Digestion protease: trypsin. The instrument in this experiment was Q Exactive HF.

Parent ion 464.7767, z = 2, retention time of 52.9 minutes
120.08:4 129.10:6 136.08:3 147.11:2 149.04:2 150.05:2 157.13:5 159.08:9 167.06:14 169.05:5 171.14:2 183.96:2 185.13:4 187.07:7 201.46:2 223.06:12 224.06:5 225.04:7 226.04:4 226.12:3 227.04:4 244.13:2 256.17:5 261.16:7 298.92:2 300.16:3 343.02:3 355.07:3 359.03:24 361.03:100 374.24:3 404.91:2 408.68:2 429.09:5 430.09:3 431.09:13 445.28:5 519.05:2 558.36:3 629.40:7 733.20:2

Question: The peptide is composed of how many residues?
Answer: 9 residues long.

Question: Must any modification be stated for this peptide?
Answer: No modifications to list.

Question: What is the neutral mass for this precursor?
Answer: A neutral mass of 927.539 Da follows from (m/z − 1.00728) × 2.

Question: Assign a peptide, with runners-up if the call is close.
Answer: {"DALAIALNK": "99%"}

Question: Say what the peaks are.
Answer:
y1-H2O 129.10
y1 147.11
a2 159.08
b2 187.07
y2-NH3 244.13
y2 261.16
b3 300.16
y3 374.24
y4 445.28
y5 558.36
y6 629.40

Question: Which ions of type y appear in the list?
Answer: y1, y2, y3, y4, y5 and y6.